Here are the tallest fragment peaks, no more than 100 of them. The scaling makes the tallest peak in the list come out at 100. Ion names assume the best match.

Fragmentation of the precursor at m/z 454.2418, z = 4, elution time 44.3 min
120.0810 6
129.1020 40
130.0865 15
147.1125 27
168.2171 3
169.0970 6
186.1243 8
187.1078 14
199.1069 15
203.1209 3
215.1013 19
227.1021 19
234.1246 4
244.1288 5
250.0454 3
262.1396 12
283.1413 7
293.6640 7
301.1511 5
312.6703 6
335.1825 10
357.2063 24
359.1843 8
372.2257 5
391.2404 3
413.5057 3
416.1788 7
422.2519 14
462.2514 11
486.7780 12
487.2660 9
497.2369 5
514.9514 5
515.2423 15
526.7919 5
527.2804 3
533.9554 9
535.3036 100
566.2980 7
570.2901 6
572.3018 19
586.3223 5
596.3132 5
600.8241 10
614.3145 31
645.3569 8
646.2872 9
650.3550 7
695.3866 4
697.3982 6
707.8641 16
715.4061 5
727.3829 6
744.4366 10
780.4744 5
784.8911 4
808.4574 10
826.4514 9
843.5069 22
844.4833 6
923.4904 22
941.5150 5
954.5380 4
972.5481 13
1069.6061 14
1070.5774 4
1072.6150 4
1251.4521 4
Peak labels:
147.1125	y1
262.1396	y2
744.4366	y6
843.5069	y7
422.2519	y7++
972.5481	y8
486.7780	y8++
1069.6061	y9
535.3036	y9++
357.2063	y9+++
600.8241	y10++
650.3550	y11++
707.8641	y12++
514.9514	y13+++
533.9554	y14+++
572.3018	y15+++
215.1013	b2
515.2423	b5
614.3145	b6
129.1020	y1-H2O
130.0865	y1-NH3
954.5380	y8-H2O
526.7919	y9-NH3++
497.2369	b5-H2O
596.3132	b6-H2O
187.1078	a2
244.1288	a3
586.3223	a6
186.1243	int GK
199.1069	int PE-CO
227.1021	int PE
301.1511	int DGK
416.1788	int DGKD
695.3866	int PEVNRV
Proposed sequence: VDGKDVMPEVNRVLDK
Match probability: 99%
Molecular formula: C77H132N22O26S; Monoisotopic mass: 1812.9404 Da; Intensity explained: 71%; Bond coverage: 12 of 15

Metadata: The study covers Homo sapiens and Mus musculus. The sample: strain: C57BL/6; material: cerebellum; genotype: Sacs knockout; extract: whole tissue lysate (8 M urea); method: Orbitrap Exploris 480. Proteins were digested with trypsin. Peptide fragmentation: HCD.